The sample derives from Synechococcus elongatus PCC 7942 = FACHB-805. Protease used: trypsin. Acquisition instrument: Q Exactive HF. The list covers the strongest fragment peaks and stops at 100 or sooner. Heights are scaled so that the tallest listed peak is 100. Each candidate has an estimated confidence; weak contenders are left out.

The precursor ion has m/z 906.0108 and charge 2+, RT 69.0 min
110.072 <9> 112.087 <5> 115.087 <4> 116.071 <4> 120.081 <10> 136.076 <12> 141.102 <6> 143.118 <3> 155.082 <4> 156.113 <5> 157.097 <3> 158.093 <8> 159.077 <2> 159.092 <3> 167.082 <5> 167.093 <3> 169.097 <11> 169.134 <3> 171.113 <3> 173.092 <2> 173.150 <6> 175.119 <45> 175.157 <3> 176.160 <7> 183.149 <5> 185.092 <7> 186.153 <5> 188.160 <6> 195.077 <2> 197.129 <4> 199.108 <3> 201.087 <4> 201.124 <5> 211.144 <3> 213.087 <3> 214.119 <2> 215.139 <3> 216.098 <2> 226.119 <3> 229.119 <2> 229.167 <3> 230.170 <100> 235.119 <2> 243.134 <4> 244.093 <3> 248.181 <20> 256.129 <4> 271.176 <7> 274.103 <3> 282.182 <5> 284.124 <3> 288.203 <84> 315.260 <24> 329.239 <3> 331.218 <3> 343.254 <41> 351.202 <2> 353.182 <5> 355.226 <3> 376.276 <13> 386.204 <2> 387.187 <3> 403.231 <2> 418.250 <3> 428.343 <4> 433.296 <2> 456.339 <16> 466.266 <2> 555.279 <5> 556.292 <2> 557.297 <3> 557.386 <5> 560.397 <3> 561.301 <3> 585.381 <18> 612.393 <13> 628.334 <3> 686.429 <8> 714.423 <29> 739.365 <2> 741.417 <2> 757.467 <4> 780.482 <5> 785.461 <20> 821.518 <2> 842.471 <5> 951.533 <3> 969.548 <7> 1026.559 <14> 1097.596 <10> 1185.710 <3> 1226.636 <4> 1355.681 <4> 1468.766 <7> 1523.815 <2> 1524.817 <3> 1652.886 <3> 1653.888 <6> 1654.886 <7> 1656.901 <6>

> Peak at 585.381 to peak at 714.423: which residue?
Taking the difference yields 129.042, in agreement with glutamate (E), residue mass 129.043.

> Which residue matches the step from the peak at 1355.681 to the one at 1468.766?
The separation is 113.085, consistent with leucine or isoleucine (L/I) at residue mass 113.084.

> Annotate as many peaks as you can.
230.170 whole tag; 288.203 y2; 175.119 y1; 343.254 b1; 714.423 b4; 315.260 a1; 785.461 b5; 585.381 b3; 456.339 b2; 1026.559 y10; 169.097 internal AP; 1097.596 y11; 158.093 y1-NH3; 686.429 a4; 185.092 internal PS; 271.176 y2-NH3; 1468.766 y14; 969.548 b7; 141.102 internal AP-CO; 167.082 internal PS-H2O; 353.182 internal APSP; 282.182 internal PAL; 557.386 a3; 201.124 internal LS; 842.471 y8; 555.279 internal PALSAD; 112.087 immonium R-NH3; 1226.636 y12; 757.467 a5; 1355.681 y13; 256.129 internal APS; 428.343 a2; 243.134 internal LE; 201.087 internal EA; 157.097 internal PS-CO; 1524.817 b13 13C; 274.103 internal SAD; 561.301 y5; 951.533 b7-H2O; 215.139 internal LE-CO; 387.187 internal LSAD; 1523.815 b13; 466.266 internal PSPAL; 173.092 internal EA-CO; 403.231 y3; 386.204 y3-NH3; 159.077 internal SA; 229.119 internal DL

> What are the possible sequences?
[+229.1629]-LLEEAPSPALSADLR
Certainty: high, 99%
Alternative assignments: none

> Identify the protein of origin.
Biotin carboxylase (accC, Q54755), residues 239 to 253.

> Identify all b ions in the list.
b1, b2, b3, b4, b5, b7 and b13.

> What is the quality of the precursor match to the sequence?
+1.7 ppm, based on a calculated m/z of 906.0092.